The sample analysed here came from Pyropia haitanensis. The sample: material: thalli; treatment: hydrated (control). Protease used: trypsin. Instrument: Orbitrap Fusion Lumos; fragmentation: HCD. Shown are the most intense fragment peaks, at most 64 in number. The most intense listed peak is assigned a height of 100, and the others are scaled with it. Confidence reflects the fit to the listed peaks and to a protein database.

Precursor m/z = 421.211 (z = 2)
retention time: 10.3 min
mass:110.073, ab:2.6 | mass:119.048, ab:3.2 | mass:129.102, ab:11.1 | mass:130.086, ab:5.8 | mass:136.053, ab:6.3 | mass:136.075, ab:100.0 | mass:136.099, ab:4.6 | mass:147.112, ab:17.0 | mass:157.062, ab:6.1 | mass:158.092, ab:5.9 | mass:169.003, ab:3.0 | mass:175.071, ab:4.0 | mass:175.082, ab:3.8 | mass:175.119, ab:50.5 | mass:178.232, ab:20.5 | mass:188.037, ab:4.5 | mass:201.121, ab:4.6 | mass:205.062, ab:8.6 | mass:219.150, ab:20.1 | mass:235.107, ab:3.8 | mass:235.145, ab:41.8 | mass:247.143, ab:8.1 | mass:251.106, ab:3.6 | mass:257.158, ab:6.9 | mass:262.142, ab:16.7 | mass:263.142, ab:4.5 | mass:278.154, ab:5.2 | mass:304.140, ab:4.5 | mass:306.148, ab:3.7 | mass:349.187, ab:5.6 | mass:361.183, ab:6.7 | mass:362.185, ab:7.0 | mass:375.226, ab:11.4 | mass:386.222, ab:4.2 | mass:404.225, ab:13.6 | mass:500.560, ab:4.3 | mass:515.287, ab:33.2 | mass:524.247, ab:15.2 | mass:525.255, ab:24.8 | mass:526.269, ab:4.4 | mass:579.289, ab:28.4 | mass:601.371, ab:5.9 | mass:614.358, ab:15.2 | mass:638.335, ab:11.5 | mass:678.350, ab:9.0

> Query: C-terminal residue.
Lysine, i.e. K.

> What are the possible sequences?
#1 YVGM[+15.9949]IDK | 98%

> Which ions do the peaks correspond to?
  147.112 y1
  262.142 y2
  375.226 y3
  579.289 y5
  678.350 y6
  263.142 b2
  129.102 y1-H2O
  130.086 y1-NH3
  515.287 y5-CH4SO
  614.358 y6-CH4SO
  235.145 a2
  136.075 imm Y

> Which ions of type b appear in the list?
b2.

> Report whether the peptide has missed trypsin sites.
None were missed.

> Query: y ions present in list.
y1, y2, y3, y5 and y6.